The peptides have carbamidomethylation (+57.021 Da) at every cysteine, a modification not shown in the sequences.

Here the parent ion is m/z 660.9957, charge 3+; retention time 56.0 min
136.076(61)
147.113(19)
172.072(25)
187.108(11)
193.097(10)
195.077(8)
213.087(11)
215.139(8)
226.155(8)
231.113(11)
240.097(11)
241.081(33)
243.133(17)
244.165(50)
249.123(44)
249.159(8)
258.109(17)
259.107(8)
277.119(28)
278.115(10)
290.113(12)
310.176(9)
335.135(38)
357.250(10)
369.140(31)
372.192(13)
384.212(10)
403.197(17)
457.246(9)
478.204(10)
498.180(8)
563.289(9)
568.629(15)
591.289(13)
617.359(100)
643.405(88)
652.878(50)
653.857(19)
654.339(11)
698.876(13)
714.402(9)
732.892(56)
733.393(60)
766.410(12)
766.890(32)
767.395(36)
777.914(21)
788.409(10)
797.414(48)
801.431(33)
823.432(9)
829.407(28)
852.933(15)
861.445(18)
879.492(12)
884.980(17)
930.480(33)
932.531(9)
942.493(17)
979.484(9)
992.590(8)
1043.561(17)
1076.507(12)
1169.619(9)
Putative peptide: GNYIPEHN(deam)IISGLDFYK (about even); GNYIPEHNIISGLDFYK via the M+1 peak (less likely)
The extra dalton could be deamidation or an isotope peak.
Protein: Uncharacterized protein (PSYICH_LOCUS5185, A0A9P0CKU1) | Residues: 47-63 | Species: Psylliodes chrysocephalus | Observed mass: 1979.965 Da
Ion assignments under the best match:
| m/z | ion |
|---|---|
| 136.076 | Imm-Y |
| 335.135 | b_3 |
| 829.407 | y_7 |
| 172.072 | b_2 |
| 147.113 | y_1 |
| 942.493 | y_8 |
| 654.339 | y_11++ |
| 457.246 | y_3 |
| 310.176 | y_2 |

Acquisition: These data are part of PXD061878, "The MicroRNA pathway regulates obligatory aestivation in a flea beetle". organism=Psylliodes chrysocephalus. Conditions of this sample: material: whole body, adult females (pool of 4). The protease here was trypsin. The measurements used Q Exactive as the mass spectrometer and HCD for fragmentation.